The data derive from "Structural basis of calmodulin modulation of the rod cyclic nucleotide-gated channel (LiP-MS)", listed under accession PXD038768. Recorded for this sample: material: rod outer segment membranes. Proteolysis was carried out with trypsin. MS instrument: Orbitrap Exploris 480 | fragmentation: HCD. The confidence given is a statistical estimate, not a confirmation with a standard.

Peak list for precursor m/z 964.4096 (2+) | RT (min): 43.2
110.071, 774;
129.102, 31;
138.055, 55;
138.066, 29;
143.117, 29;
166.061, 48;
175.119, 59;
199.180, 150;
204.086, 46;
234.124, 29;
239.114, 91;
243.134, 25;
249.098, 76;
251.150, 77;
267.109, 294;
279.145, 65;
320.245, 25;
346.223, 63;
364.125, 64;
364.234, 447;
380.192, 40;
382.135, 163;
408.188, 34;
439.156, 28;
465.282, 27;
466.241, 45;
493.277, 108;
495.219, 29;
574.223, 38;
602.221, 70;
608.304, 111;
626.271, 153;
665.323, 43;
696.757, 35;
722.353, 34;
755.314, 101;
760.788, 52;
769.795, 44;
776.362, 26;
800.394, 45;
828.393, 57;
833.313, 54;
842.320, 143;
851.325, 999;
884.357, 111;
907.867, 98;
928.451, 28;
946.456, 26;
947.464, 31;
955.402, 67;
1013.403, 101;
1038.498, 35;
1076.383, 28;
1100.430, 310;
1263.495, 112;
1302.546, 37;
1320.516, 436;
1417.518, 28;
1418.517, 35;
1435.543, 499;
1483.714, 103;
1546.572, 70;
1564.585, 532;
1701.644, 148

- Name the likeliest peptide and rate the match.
  1) IIHEDGYSEEEC(+57.02)RQY | firm, 99%

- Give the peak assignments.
  y3 466.241
y4 626.271
y5 755.314
y6 884.357
y7 1013.403
y8 1100.430
y9 1263.495
y10 1320.516
y11 1435.543
y12 1564.585
y13 1701.644
y13^2+ 851.325
y14^2+ 907.867
b3 364.234
b4 493.277
b5 608.304
b6 665.323
b7 828.393
b11 1302.546
y11-17 1418.517
y12-18 1546.572
y13-18^2+ 842.320
b3-18 346.223
a2 199.180
a4 465.282
a7 800.394
parent-18^2+ 955.402
internal HE-28 239.114
internal HE-18 249.098
internal IH 251.150
internal HE 267.109
internal HED-18 364.125
internal IHE 380.192
internal HED 382.135
internal HEDG 439.156
internal IHED 495.219
Imm-H 110.071

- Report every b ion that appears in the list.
  b3, b4, b5, b6, b7 and b11.

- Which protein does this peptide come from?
  Guanine nucleotide-binding protein G(i) subunit alpha-2 (GNAI2, F6RQC9), residues 136 to 150.

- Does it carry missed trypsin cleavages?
  1, namely after R13.

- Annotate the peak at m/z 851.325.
  The ion y13^2+ gives the peak at m/z 851.325; it corresponds to the last 13 residues (HEDGYSEEECRQY), charge 2+.